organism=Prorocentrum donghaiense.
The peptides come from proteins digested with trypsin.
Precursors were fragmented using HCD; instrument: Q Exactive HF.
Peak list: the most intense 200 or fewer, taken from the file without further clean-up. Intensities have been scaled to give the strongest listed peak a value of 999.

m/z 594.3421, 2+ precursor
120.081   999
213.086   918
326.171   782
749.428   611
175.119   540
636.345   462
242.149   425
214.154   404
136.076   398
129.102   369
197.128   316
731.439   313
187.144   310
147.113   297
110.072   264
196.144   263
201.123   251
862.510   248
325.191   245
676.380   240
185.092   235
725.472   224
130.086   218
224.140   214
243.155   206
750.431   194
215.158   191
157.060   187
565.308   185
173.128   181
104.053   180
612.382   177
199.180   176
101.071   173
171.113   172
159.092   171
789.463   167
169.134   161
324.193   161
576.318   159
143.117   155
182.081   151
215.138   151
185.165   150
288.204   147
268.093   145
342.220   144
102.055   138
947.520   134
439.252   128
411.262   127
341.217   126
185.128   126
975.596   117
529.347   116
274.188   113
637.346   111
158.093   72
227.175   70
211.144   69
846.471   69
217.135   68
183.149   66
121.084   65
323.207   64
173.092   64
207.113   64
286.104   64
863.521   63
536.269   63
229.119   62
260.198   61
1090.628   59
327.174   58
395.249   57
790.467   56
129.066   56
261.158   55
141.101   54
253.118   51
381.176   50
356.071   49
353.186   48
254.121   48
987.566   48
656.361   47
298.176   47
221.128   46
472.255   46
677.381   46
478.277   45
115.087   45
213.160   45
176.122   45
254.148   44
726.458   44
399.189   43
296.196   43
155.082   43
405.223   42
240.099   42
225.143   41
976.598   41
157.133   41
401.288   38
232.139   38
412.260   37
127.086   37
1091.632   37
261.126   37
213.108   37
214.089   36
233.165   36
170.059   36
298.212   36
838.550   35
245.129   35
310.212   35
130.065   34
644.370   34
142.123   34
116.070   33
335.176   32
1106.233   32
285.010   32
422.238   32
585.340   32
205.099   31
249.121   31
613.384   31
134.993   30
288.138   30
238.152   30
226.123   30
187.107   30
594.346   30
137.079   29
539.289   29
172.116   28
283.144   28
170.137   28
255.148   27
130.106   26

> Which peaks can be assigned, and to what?
m/z 120.08: Imm-F
m/z 213.09: b2
m/z 326.17: b3
m/z 749.43: y7
m/z 175.12: y1
m/z 636.35: y6
m/z 862.51: y8
m/z 185.09: a2
m/z 750.43: y7+i
m/z 565.31: y5
m/z 439.25: b4
m/z 411.26: a4
m/z 975.60: y9
m/z 637.35: y6+i
m/z 158.09: y1-NH3
m/z 121.08: Imm-F+i
m/z 863.52: y8+i
m/z 1090.63: y10
m/z 327.17: b3+i
m/z 298.18: a3
m/z 478.28: y4
m/z 176.12: y1+i
m/z 976.60: y9+i
m/z 232.14: y2
m/z 1091.63: y10+i
m/z 214.09: b2+i
m/z 298.21: int ILA
m/z 585.34: precursor-H2O(2+)

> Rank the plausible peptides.
* PDLILASFVGR, secure

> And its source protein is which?
Starch synthase catalytic domain-containing protein (PCOR1329_LOCUS57041, A0ABN9VEB3, Prorocentrum cordatum), residues 1650 to 1660.

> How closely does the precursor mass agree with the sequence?
Expected m/z 594.3428; deviation -1.1 ppm.